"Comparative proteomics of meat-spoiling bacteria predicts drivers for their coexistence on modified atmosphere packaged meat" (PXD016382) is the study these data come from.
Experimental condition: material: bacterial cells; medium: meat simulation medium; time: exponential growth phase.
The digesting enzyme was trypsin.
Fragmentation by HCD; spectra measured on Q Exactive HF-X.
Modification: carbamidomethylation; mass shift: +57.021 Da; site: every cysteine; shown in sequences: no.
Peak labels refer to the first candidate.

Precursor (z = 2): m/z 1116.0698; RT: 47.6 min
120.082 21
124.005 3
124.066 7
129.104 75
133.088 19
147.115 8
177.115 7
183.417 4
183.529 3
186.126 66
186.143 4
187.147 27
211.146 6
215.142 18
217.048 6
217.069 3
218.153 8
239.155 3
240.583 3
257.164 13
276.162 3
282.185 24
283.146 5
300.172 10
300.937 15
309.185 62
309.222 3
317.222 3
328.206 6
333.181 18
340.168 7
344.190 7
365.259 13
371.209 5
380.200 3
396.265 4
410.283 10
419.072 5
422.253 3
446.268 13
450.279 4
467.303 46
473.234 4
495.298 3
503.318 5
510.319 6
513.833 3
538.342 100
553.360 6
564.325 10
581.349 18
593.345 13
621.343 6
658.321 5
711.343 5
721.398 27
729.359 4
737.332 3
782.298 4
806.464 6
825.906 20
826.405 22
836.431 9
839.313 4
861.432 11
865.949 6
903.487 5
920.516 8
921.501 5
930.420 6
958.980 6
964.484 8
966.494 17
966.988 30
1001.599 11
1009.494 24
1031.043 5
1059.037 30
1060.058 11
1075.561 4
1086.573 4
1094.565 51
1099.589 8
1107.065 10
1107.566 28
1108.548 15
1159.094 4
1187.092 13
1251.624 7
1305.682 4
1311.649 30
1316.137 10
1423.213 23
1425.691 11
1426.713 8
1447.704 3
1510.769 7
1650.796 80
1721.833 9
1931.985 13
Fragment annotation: 1650.80 (y16), 129.10 (y1-H2O), 966.99 (y19++ isotope), 1059.04 (y21++), 1311.65 (y12), 1107.57 (prec-NH3++), 721.40 (y7), 282.19 (internal-PLA), 826.41 (y16++ isotope), 120.08 (imm(F)), 825.91 (y16++), 581.35 (b6), 333.18 (y3), 966.49 (y19++), 446.27 (y4), 1931.99 (y19), 593.35 (y5), 861.43 (y17++), 1425.69 (y13), 300.17 (b3), 564.33 (b6-NH3), 410.28 (internal-KPLA), 1107.07 (prec-H2O++), 1721.83 (y17), 836.43 (y8), 920.52 (b10), 964.48 (y9), 147.12 (y1), 1510.77 (b15), 340.17 (internal-PGAN), 510.32 (b5), 806.46 (b9), 283.15 (b3-NH3), 903.49 (b10-NH3), 1086.57 (b12-H2O), 396.27 (internal-GKPL), 276.16 (y2), 380.20 (b4-NH3)
Top candidate: [Carbamyl]-AGKPLAPGANPSYQDGAFLGEK (tentative)
Observed mass: 2230.125 Da